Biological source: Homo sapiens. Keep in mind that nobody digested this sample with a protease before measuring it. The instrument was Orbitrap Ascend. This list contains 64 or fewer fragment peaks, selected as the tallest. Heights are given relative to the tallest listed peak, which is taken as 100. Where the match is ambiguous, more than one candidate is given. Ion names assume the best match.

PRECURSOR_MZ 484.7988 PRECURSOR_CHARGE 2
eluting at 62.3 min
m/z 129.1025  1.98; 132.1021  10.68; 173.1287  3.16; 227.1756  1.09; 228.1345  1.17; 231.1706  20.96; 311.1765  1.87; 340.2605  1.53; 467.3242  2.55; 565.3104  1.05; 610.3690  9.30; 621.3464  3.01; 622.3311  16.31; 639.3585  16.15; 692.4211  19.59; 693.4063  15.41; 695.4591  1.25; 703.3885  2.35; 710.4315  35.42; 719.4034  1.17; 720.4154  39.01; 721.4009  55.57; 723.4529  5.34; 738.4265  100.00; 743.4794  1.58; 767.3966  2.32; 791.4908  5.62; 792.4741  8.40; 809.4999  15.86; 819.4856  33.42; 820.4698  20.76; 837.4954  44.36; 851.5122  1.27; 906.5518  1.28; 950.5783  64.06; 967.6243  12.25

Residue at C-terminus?
Leucine or isoleucine, written L/I.

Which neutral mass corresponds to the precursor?
Mass (neutral) 967.583 Da, computed as (m/z − 1.00728) × 2.

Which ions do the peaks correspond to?
132.1021 (y1); 231.1706 (y2); 743.4794 (y7); 639.3585 (b6); 738.4265 (b7); 837.4954 (b8); 565.3104 (b5-NH3); 621.3464 (b6-H2O); 622.3311 (b6-NH3); 311.1765 (b6-H2O++); 720.4154 (b7-H2O); 721.4009 (b7-NH3); 819.4856 (b8-H2O); 820.4698 (b8-NH3); 710.4315 (a7); 809.4999 (a8); 610.3690 (int. PRVTGV)

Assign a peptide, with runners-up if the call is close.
{"QPRVTGVVL": 0.99}

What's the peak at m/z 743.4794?
The peak at m/z 743.4794 belongs to y7, i.e. the last 7 residues (RVTGVVL), charge 1+.

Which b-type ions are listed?
b6, b7 and b8.

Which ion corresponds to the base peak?
At m/z 738.4265 the ion is b7, which denotes the first 7 residues (QPRVTGV), charge 1+.

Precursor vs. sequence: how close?
m/z calculated: 484.7980. Resulting error: +1.6 ppm.